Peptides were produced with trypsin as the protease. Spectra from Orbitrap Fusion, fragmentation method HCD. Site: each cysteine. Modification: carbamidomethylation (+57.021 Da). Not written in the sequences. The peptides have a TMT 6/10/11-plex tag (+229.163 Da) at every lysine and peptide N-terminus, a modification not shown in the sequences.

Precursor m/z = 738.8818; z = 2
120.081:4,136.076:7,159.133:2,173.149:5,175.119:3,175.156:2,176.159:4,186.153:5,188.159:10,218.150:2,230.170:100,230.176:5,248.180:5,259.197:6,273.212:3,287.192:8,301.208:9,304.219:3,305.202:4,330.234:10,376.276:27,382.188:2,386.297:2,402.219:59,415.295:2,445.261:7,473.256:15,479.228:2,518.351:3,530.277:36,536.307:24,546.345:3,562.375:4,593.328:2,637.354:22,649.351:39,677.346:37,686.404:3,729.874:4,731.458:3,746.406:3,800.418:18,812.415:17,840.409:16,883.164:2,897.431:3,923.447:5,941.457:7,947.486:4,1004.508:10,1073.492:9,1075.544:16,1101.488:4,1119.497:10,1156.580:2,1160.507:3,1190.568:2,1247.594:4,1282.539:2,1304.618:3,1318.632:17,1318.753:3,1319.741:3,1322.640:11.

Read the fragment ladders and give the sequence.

Taking the precursor at m/z 738.8818 with its charge of 2+, we get a neutral mass of 1475.749 Da.

The y series goes from the C-terminus, and its starting value is water plus a proton (19.018):
y1 376.276: +357.258 = K(+229.16)
y2 536.307: +160.031 = C(+57.02)
y3 637.354: +101.047 = T
y4 800.418: +163.064 = Y
y5 947.486: +147.068 = F
y6 1004.508: +57.022 = G
y7 1075.544: +71.036 = A
y8 1190.568: +115.024 = D
End of the y ladder to MH+: 286.19 = G with the terminal +229.16

The b series is read from the N-terminus and starts from a proton (1.007):
b1 287.192: +286.185 = G with the terminal +229.16
b2 402.219: +115.027 = D
b3 473.256: +71.037 = A
b4 530.277: +57.021 = G
b5 677.346: +147.069 = F
b6 840.409: +163.063 = Y
b7 941.457: +101.048 = T
b8 1101.488: +160.031 = C(+57.02)
Remaining mass between the last b ion and MH+ - H2O: 357.26 = K(+229.16)

We match the spectrum to GDAGFYTCK, calculated mass 1475.748 Da.

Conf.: almost certain, 99%
Peak annotations: 120.081 Imm-F, 136.076 Imm-Y, 230.170 intact tag, 259.197 a1, 287.192 b1, 376.276 y1, 402.219 b2, 445.261 a3, 473.256 b3, 530.277 b4, 536.307 y2, 637.354 y3, 649.351 a5, 677.346 b5, 729.874 precursor-H2O++, 800.418 y4, 812.415 a6, 840.409 b6, 923.447 b7-H2O, 941.457 b7, 947.486 y5, 1004.508 y6, 1073.492 a8, 1075.544 y7, 1101.488 b8, 1190.568 y8